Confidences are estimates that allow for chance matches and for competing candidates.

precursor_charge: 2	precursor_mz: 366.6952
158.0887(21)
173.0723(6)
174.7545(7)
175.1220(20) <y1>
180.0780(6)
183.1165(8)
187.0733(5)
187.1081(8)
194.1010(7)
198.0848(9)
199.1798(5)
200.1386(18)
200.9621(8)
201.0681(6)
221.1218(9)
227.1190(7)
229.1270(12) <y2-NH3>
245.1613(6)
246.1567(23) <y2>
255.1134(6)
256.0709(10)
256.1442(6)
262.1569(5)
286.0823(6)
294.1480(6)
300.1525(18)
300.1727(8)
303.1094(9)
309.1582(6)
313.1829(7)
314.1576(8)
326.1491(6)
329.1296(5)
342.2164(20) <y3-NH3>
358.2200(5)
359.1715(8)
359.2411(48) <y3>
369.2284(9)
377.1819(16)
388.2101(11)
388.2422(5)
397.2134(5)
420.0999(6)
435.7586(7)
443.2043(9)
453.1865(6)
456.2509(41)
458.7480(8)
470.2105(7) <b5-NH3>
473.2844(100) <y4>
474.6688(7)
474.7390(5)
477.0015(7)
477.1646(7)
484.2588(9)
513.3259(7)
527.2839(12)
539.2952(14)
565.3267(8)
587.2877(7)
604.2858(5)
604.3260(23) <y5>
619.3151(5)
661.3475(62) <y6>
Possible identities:
#1 AGMNIAR (prob. 99%)
Modified residues: none; Formula: C29H53N11O9S; Precursor error: +1.4 ppm; Share of listed intensity explained: 40%; Backbone bonds with an ion: 6 of 6; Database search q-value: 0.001; Source protein: Pyruvate kinase PKLR (Pklr, P12928); Position in protein: 110-116; Taxon: Rattus norvegicus; Neutral mass: 731.376 Da; Order not fixed by the main ion series: none

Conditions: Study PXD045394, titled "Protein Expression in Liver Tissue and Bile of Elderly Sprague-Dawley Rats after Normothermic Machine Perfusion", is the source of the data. This one is from Rattus norvegicus. The sample: strain: Sprague-Dawley; material: liver tissue. For digestion, trypsin was used. Measured on impact II.